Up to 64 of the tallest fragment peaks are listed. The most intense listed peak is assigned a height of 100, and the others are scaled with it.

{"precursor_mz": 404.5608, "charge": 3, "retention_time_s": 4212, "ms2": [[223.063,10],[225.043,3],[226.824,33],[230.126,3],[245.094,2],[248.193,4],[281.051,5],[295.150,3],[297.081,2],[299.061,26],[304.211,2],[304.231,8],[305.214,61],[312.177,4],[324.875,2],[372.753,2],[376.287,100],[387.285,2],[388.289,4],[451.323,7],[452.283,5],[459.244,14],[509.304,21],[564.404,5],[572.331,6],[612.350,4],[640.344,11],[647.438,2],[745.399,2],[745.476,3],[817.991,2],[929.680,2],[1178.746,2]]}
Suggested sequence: [TMTpro]-FGMIFHR
Probability: 0.99
Modified residues: a TMTpro tag on the N-terminus
Elemental formula: C51[13C]7H87N13[15N]2O11S
Matched intensity: 36%
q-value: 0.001
Precursor neutral mass: 1210.661 Da
Peak labels: y2 = 312.177 | y3 = 459.244 | y3^2 = 230.126 | y4 = 572.331 | b1 = 452.283 | b2 = 509.304 | b3 = 640.344 | y2-17 = 295.150 | a3 = 612.350 | whole tag = 305.214

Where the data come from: Digestion was done with trypsin. Mass spectrometer: Orbitrap Fusion Lumos.